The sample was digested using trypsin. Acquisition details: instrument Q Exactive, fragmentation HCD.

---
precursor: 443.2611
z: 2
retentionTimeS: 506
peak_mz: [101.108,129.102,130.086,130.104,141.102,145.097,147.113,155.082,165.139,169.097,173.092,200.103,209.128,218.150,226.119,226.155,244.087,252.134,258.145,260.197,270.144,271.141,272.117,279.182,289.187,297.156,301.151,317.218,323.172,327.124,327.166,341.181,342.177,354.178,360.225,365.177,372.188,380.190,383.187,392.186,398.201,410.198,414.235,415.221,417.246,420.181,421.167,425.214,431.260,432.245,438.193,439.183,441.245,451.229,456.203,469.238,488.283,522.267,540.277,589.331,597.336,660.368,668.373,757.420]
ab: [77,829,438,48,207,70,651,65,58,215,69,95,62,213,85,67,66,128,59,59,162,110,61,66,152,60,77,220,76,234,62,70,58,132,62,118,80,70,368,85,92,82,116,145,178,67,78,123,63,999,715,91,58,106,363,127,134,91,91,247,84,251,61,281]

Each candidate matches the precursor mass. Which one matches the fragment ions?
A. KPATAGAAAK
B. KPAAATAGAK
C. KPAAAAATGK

A, namely KPATAGAAAK. Count the b and y ions that match: 13 for A, 7 for B and 5 for C.

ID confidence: firm
Marked peaks: {"a1+": 101.108, "y1-H2O+": 129.102, "y1-NH3+": 130.086, "y1-H2O+ isotope": 130.104, "y1+": 147.113, "int(AGA)": 200.103, "y5++": 209.128, "y2+": 218.150, "b2+": 226.155, "int(PAT-H2O)": 252.134, "int(PAT)": 270.144, "int(AGAA)": 271.141, "b3-H2O+": 279.182, "y3+": 289.187, "int(ATAG)": 301.151, "int(PATA)": 341.181, "y4+": 360.225, "int(PATAG)": 398.201, "y5+": 417.246, "int(PATAGA)": 469.238, "y6+": 488.283, "y7+": 589.331, "b7+": 597.336, "y8+": 660.368, "b8+": 668.373, "y9+": 757.420}